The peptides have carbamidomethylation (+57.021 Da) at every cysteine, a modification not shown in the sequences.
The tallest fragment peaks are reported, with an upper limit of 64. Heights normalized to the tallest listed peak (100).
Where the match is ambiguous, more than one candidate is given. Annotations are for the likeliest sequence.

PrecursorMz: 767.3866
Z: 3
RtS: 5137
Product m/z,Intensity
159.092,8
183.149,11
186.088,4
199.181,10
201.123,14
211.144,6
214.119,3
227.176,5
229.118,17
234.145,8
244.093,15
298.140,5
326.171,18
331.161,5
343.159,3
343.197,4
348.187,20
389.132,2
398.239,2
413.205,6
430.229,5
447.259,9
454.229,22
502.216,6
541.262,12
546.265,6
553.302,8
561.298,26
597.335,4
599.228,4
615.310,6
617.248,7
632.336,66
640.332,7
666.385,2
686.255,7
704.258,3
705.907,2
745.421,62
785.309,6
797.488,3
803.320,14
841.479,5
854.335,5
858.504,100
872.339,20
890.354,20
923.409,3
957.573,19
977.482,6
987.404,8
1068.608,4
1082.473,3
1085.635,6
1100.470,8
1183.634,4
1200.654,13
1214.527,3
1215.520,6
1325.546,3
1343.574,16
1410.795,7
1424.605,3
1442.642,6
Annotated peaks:
234.145: y2
348.187: y3
447.259: y4
561.298: y5
632.336: y6
745.421: y7
858.504: y8
957.573: y9
1085.635: y10
1200.654: y11
1410.795: y13
705.907: y13(2+)
229.118: b2
502.216: b5
803.320: b7
890.354: b8
987.404: b9
1215.520: b11
1343.574: b12
1442.642: b13
331.161: y3-17
430.229: y4-17
615.310: y6-17
841.479: y8-17
1068.608: y10-17
1183.634: y11-17
298.140: b3-18
599.228: b6-18
785.309: b7-18
872.339: b8-18
1082.473: b10-18
201.123: a2
183.149: int PI-28
186.088: int AN
199.181: int LI-28
211.144: int PI
214.119: int NV
227.176: int LI
244.093: int DQ
326.171: int PID
343.159: int DQV
389.132: int SADD
398.239: int IANV
413.205: int SPID
454.229: int PIDQ
553.302: int PIDQV
666.385: int PIDQVL
159.092: imm(W)
Likeliest peptide: VESADDWSPIDQVLIANVNSK
Confidence: very strong, 99%
Chemical formula: C100H158N26O36 | Calculated mass: 2299.1332 Da | Precursor mass error: +2.1 ppm | Share of listed intensity explained: 88% | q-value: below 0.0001 | Source protein: [acyl-carrier-protein] S-malonyltransferase (SMACR_06184, A0A8S8ZVA3) | Protein positions: 231-251 | Residues whose order the peaks leave open: V1-E2, S3-D5, D6-W7, S20-K21

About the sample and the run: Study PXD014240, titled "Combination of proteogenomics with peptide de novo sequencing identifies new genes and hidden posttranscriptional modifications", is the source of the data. The biological material was derived from Sordaria macrospora. Sample conditions: strain: R19027 (wild type); genotype: wild type; genome: PRJNA391581; material: mycelium; time: 7 days; medium: BMM liquid medium; method: trypsin digestion, pH 8. Digestion of the proteins employed trypsin.